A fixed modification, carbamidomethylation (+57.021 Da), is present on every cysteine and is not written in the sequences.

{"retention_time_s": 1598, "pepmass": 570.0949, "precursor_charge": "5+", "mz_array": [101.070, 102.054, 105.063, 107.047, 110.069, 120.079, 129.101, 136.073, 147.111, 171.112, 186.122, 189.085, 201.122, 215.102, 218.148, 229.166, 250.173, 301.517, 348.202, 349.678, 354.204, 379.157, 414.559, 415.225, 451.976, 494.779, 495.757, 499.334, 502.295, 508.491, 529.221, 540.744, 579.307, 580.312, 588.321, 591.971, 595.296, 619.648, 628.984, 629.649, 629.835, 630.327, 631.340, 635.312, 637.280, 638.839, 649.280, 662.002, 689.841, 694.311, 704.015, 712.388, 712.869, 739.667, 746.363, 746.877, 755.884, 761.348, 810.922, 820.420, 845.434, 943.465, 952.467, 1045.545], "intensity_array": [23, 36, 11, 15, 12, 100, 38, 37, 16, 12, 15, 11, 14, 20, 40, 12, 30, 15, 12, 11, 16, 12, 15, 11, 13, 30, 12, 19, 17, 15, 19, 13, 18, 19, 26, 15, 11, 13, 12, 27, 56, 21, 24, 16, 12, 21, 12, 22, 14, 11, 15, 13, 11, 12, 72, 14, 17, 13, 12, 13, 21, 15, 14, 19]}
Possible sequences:
#1 GKPIHHFLGTSTFSQYTVVDENAVAK, confident, 99%
PTMs: none
Calculated monoisotopic mass: 2845.4399 Da
Bond coverage: 13 of 25
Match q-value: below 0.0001
Protein's organism: Homo sapiens
Peak labels:
101.070 → immonium Q
102.054 → immonium E
110.069 → immonium H
120.079 → immonium F
129.101 → y1-H2O
136.073 → immonium Y
147.111 → y1
171.112 → LG internal
186.122 → b2
189.085 → TS internal
201.122 → y2-NH3
215.102 → VD internal
218.148 → y2
348.202 → PIH internal
379.157 → SQY internal
502.295 → y5
579.307 → b11-H2O 2+
588.321 → b11 2+
629.835 → b12-H2O 2+
630.327 → b12-NH3 2+
631.340 → y6
638.839 → b12 2+
712.388 → b13 2+
746.363 → y7
746.877 → b14-H2O 2+
755.884 → b14 2+
810.922 → b15-H2O 2+
820.420 → b22 3+
845.434 → y8
943.465 → b17-NH3 2+
1045.545 → y10

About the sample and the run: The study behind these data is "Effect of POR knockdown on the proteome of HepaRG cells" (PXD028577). The material is from Homo sapiens. Conditions of this sample: strain: HepaRG; material: differentiated HepaRG cells. Proteins were proteolysed with trypsin. Spectrometer: 6550 iFunnel Q-TOF LC/MS.